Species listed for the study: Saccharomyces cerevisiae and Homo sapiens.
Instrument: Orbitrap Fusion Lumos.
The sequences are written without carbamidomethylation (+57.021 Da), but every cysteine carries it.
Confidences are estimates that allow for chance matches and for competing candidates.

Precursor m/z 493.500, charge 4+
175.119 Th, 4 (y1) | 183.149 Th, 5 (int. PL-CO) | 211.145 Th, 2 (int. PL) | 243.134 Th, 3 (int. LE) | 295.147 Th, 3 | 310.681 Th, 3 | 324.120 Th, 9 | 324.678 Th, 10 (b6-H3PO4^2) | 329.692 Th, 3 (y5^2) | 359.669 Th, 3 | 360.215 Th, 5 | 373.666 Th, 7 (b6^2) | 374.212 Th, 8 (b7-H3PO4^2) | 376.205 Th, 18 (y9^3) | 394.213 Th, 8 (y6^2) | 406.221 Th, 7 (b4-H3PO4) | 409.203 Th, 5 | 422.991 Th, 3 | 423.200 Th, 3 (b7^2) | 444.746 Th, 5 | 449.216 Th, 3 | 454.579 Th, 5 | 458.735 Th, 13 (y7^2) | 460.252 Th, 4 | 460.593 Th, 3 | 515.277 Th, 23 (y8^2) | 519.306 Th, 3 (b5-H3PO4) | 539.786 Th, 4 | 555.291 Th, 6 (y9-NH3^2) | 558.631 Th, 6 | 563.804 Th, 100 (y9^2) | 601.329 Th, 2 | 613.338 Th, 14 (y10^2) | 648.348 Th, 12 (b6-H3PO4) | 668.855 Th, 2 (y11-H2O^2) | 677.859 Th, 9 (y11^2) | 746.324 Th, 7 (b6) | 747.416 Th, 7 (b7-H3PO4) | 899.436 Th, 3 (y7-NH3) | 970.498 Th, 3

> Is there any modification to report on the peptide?
Yes (phosphorylation on S3).

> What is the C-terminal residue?
The residue is arginine (R).

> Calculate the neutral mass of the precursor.
The expression (m/z − 1.00728) × 4 evaluates to 1969.971 Da.

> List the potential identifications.
AKS(+79.97)HLEVPLEENVNRR [0.99]